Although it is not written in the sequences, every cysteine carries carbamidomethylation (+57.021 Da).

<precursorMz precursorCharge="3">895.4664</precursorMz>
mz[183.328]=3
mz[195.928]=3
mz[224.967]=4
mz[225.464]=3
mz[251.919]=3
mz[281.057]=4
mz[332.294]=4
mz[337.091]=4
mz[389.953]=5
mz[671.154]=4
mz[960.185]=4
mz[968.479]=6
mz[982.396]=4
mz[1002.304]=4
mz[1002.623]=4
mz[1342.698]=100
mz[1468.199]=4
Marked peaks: b_13 = 1342.70
Best match: STSISPVILDDVDPASINWITANQK (low)
Precursor neutral mass: 2683.377 Da

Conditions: The sample was prepared from Saccharomyces cerevisiae. Sample conditions: material: affinity pull-down eluate. Digestion enzyme: trypsin. Spectra from Orbitrap Fusion Lumos. Fragment peaks have been charge-reduced to 1+ wherever their charge could be determined.